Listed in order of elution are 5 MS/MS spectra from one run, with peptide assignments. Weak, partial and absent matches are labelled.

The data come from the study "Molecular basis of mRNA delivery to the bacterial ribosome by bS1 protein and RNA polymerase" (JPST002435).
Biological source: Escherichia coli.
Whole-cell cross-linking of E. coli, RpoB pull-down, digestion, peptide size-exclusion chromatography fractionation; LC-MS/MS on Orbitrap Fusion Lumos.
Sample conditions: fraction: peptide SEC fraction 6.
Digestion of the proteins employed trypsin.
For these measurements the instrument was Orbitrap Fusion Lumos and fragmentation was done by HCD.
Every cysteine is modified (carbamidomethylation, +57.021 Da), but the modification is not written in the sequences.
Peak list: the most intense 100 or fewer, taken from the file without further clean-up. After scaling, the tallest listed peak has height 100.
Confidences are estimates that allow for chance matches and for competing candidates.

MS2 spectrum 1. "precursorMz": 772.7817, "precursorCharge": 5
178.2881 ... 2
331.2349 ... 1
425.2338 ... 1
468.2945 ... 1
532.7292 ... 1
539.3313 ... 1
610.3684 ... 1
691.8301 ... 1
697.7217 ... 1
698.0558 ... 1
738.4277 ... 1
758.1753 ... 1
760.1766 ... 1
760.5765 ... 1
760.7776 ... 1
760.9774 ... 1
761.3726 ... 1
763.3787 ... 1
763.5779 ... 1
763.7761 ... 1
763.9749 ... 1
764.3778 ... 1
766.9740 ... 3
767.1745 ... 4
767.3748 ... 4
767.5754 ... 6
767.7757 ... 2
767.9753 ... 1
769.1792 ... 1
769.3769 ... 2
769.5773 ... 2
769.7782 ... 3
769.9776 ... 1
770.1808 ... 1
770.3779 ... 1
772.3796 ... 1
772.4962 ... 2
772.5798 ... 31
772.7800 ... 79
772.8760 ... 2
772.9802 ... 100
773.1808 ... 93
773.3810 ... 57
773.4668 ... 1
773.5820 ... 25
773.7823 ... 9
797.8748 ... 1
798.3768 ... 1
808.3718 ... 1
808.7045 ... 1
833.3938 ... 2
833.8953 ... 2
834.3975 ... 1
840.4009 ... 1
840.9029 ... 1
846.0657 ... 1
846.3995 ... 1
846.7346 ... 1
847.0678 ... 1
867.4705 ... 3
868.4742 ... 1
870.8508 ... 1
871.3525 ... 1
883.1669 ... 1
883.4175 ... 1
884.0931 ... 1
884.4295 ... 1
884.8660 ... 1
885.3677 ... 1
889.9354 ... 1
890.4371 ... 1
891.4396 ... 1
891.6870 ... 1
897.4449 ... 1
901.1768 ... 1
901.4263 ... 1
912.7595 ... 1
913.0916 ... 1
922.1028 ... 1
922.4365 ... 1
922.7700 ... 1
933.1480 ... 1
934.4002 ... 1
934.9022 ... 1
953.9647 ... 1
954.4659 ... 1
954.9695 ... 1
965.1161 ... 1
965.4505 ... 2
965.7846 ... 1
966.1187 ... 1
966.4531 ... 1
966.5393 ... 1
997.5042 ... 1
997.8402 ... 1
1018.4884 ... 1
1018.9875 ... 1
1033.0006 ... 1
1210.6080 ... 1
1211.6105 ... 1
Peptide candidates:
* MSM(+15.99)GHEVVGHWFN(-17.03)EEVKENLALLDEVEQAAHALK - 20%
* M(+15.99)SMGHEVVGHWFN(-17.03)EEVKENLALLDEVEQAAHALK - 10%
The peaks do not settle the modification site.
Marked peaks, assuming the first: 331.2349 is y3 | 425.2338 is y8-H2O²⁺ | 468.2945 is y4 | 539.3313 is y5 | 610.3684 is y6 | 697.7217 is y19³⁺ | 698.0558 is y19³⁺+i | 738.4277 is y7 | 769.1792 is p-H2O⁵⁺ | 769.3769 is p-NH3⁵⁺ | 769.5773 is p-NH3⁵⁺+i | 769.7782 is p-NH3⁵⁺+2i | 769.9776 is p-NH3⁵⁺+3i | 772.7800 is p⁵⁺ | 772.9802 is p⁵⁺+i | 773.1808 is p⁵⁺+2i | 773.3810 is p⁵⁺+3i | 867.4705 is y8 | 868.4742 is y8+i | 966.5393 is y9 | 1210.6080 is y11 | 1211.6105 is y11+i

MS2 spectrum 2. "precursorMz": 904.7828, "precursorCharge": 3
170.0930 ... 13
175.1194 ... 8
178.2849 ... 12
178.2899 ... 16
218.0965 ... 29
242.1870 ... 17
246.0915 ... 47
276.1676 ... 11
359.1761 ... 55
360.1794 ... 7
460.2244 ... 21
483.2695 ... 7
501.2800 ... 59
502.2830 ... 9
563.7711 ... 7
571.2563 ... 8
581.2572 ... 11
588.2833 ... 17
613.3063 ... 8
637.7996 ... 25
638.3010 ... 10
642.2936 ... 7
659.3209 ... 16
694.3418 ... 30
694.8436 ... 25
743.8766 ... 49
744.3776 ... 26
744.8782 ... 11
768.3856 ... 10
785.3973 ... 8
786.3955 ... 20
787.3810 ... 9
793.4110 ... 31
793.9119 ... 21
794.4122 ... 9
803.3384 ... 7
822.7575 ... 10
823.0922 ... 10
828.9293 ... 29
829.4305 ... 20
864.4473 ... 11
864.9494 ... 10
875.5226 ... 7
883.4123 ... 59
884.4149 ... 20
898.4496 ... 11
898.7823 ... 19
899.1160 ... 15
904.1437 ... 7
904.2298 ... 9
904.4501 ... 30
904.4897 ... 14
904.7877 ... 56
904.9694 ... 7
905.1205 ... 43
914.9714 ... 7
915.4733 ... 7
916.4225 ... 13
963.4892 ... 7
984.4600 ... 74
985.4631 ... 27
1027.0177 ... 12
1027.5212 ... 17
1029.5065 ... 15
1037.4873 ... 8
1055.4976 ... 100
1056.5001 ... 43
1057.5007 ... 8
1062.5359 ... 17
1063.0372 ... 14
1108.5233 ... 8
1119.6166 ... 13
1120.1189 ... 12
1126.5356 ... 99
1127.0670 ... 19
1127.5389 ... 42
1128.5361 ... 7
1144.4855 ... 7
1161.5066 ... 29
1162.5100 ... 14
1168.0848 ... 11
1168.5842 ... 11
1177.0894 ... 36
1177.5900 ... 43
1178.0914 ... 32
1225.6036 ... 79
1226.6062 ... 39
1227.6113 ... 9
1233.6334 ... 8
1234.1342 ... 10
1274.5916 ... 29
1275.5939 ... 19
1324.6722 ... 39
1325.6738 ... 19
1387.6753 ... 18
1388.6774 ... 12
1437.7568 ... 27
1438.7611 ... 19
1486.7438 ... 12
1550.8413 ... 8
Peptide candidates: unidentified

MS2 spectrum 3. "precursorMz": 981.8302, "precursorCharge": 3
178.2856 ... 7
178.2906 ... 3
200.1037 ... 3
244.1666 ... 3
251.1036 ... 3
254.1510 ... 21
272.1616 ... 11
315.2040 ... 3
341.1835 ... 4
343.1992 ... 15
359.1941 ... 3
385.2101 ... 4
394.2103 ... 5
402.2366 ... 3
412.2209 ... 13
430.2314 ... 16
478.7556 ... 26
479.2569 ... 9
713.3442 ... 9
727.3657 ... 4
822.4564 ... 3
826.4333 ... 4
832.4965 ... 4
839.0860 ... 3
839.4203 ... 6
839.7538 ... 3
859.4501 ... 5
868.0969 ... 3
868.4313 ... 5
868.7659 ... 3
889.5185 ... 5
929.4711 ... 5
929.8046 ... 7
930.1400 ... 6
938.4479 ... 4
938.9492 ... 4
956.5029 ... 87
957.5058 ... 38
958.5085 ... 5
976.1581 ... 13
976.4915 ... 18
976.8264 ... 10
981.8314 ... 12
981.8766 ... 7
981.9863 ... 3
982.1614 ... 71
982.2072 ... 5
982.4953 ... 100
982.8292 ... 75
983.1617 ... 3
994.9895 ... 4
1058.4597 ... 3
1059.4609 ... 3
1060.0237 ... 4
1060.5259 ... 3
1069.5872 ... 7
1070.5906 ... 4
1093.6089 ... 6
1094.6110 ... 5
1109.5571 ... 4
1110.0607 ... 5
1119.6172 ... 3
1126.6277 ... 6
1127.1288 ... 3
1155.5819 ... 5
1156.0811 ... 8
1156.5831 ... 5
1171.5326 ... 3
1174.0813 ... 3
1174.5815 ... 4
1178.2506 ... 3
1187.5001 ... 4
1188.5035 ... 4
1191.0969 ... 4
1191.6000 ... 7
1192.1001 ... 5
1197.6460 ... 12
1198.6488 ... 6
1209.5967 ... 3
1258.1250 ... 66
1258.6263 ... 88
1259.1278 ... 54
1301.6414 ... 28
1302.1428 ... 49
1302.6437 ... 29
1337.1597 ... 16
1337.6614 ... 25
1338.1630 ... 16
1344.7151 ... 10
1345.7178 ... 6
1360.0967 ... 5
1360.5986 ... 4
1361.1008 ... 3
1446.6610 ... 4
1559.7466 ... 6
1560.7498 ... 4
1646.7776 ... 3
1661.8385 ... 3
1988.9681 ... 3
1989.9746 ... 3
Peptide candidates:
* LRPFGESGPLVLSFAALEDYYQEQGR as its M+1 isotope - 90%
Protein's organism: Escherichia coli; Order not fixed by the main ion series: L1-R2, P3-S7, G8-L17, D19-R26
Marked peaks: 394.2103 is b7²⁺ | 1058.4597 is y8 | 1059.4609 is y8+i | 1187.5001 is y9 | 1188.5035 is y9+i | 1337.1597 is y24²⁺ | 1337.6614 is y24²⁺+i | 1338.1630 is y24²⁺+2i

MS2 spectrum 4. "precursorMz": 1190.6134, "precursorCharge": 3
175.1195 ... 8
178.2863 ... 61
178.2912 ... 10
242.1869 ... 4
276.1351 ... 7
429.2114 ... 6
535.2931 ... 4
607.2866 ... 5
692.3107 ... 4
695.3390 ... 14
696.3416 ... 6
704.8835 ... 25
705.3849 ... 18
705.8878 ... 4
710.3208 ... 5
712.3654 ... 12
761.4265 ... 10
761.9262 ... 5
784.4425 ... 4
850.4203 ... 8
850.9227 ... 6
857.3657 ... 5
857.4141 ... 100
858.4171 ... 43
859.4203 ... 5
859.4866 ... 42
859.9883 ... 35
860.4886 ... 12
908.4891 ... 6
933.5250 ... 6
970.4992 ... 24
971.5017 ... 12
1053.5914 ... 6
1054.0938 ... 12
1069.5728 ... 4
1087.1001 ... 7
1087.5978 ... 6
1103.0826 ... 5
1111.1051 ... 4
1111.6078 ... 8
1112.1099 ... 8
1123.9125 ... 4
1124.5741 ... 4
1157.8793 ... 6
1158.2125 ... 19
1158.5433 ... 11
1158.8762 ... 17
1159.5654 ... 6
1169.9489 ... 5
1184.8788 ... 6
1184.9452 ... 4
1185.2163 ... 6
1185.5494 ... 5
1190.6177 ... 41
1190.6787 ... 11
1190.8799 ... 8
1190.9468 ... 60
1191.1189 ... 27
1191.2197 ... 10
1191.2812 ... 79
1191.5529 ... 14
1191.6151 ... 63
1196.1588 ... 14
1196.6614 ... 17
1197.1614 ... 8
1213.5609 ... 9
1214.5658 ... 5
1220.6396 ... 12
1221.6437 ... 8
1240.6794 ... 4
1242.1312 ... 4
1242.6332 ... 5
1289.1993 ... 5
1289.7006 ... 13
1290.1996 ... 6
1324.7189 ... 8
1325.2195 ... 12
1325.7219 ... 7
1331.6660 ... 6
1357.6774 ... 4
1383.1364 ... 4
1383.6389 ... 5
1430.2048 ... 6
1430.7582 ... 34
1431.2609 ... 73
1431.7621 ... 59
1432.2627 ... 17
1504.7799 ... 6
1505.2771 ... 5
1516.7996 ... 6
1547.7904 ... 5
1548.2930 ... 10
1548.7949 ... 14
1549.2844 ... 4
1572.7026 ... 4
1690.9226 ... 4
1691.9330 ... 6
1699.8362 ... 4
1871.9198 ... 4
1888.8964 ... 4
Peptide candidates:
* SLFQSM(+15.99)PDAWGIDQLFPVLPLEGLDQVPERR - 99%
Protein's organism: Escherichia coli; Order not fixed by the main ion series: S1-L2, F3-Q4, S5-M6, P7-D8, G11-I12, Q14-F16, P17-V18, P20-E22, G23-D25, Q26-R30
Marked peaks: 175.1195 is y1 | 535.2931 is y9²⁺ | 692.3107 is b6-H2O | 704.8835 is y12²⁺ | 705.3849 is y12²⁺+i | 705.8878 is y12²⁺+2i | 710.3208 is b6 | 761.4265 is y13²⁺ | 761.9262 is y13²⁺+i | 784.4425 is y6 | 859.4866 is y15²⁺ | 859.9883 is y15²⁺+i | 860.4886 is y15²⁺+2i | 1053.5914 is y18²⁺ | 1054.0938 is y18²⁺+i | 1069.5728 is y9 | 1111.1051 is y19²⁺ | 1111.6078 is y19²⁺+i | 1112.1099 is y19²⁺+2i | 1123.9125 is y29³⁺ | 1184.9452 is p-NH3³⁺ | 1190.6177 is p³⁺ | 1190.9468 is p³⁺+i | 1191.2812 is p³⁺+2i | 1191.6151 is p³⁺+3i | 1196.1588 is y21²⁺ | 1196.6614 is y21²⁺+i | 1197.1614 is y21²⁺+2i | 1289.1993 is y22²⁺ | 1289.7006 is y22²⁺+i | 1290.1996 is y22²⁺+2i | 1324.7189 is y23²⁺ | 1325.2195 is y23²⁺+i | 1325.7219 is y23²⁺+2i | 1430.7582 is y25²⁺ | 1431.2609 is y25²⁺+i | 1431.7621 is y25²⁺+2i | 1432.2627 is y25²⁺+3i | 1547.7904 is y27²⁺ | 1548.2930 is y27²⁺+i | 1548.7949 is y27²⁺+2i | 1549.2844 is y27²⁺+3i

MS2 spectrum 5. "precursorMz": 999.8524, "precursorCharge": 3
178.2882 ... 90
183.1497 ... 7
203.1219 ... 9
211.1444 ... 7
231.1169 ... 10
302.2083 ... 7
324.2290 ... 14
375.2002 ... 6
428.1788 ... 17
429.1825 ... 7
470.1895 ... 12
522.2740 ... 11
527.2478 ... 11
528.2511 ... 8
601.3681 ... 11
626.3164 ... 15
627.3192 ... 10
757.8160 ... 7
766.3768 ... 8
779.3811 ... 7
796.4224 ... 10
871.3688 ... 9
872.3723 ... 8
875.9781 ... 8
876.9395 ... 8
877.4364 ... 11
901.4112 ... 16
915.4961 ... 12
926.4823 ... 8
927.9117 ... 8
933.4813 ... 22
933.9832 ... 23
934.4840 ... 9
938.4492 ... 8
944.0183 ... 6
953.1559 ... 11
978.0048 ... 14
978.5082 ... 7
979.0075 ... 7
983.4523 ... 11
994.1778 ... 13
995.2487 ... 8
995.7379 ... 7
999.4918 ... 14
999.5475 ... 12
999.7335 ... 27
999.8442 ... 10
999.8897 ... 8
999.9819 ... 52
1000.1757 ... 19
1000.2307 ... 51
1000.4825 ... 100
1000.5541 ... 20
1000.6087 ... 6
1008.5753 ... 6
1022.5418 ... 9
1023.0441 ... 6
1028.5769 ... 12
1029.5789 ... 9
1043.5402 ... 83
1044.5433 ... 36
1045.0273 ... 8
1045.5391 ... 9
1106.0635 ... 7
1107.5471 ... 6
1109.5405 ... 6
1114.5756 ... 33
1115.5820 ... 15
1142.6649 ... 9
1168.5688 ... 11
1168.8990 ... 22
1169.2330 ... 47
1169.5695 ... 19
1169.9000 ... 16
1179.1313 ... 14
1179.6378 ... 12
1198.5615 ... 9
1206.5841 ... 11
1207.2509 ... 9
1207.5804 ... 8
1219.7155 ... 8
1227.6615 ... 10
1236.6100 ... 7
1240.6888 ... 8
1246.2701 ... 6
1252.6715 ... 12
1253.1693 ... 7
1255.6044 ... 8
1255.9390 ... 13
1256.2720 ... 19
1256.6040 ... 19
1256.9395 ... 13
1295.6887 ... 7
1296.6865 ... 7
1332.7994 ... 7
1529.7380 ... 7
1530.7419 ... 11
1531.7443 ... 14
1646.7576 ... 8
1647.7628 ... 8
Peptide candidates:
* GQPMLNTAIDAAEMILTLAPETN(+0.98)GQVAVK - 75%
Marked peaks: 522.2740 is y10²⁺ | 601.3681 is y6 | 926.4823 is b9 | 994.1778 is p-NH3³⁺ | 999.8442 is p³⁺ | 1000.1757 is p³⁺+i | 1043.5402 is y10 | 1044.5433 is y10+i | 1045.5391 is y10+2i | 1114.5756 is y11 | 1115.5820 is y11+i | 1179.1313 is y23²⁺ | 1179.6378 is y23²⁺+i | 1227.6615 is y12